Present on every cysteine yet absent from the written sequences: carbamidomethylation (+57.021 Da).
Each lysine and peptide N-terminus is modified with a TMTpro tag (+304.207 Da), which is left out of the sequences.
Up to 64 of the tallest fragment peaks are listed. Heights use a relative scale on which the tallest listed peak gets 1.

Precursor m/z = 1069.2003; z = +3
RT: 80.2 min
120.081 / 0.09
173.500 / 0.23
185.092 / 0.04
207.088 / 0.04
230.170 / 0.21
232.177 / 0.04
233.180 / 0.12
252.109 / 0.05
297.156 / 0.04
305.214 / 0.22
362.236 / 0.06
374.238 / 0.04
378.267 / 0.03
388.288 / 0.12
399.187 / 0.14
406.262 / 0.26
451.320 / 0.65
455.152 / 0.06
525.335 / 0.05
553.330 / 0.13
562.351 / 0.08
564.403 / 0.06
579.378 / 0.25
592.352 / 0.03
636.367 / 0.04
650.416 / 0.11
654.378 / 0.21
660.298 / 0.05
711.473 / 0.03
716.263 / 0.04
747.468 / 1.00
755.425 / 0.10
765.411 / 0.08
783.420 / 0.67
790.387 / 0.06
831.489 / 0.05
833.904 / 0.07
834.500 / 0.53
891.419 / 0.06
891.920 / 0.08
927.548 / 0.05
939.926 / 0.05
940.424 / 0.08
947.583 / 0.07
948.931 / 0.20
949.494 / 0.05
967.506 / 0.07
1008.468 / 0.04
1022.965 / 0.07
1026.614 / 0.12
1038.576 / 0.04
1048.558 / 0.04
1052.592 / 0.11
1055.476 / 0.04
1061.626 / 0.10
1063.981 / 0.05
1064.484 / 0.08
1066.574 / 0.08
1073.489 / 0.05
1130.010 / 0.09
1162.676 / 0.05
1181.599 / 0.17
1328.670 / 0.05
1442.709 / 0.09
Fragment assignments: 451.320 y1 +K, 579.378 y2 +Q, 650.416 y3 +A, 747.468 y4 +P, 374.238 y4++, 834.500 y5 +S, 947.583 y6 +I, 1061.626 y7 +N, 1162.676 y8 +T, 406.262 b1 +T, 553.330 b2 +F, 654.378 b3 +T, 783.420 b4 +E, 967.506 b6 +PS, 1066.574 b7 +V, 1181.599 b8 +D, 1328.670 b9 +F, 1442.709 b10 +N, 790.387 b11++ +H, 833.904 b12++ +S, 891.419 b13++ +D, 948.931 b14++ +D, 1130.010 b17++ +FTN, 562.351 y2-NH3, 636.367 b3-H2O, 765.411 b4-H2O, 949.494 b6-H2O, 1048.558 b7-H2O, 939.926 b14-H2O++, 940.424 b14-NH3++, 1063.981 b16-H2O++, 1064.484 b16-NH3++, 378.267 a1, 525.335 a2, 755.425 a4, 1038.576 a7, 185.092 internal PS, 252.109 internal NH, 297.156 internal PAQ, 399.187 internal PSVD, 455.152 internal HSDD, 660.298 internal PSVDFN, 120.081 imm F, 305.214 cleaved tag, 891.920 b13++ 13C
ID: TFTEPSVDFNHSDDFTNISPAQK
How sure: 99%
Molecular formula: C130[13C]14H215N31[15N]4O47 | Calculated mass: 3204.5861 Da | Precursor mass error: -2.2 ppm | Explained intensity: 81% | Cleavages seen: 21 of 22 | Species: Rattus norvegicus | Precursor neutral mass: 3204.579 Da | Stretches of unproven order: P5-S6

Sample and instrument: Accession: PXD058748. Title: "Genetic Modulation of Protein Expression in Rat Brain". This sample is of Rattus norvegicus origin. Conditions of this sample: material: whole brain. Proteins were subjected to digestion with trypsin. The peptide ions were fragmented by HCD; the mass spectrometer was Orbitrap Fusion.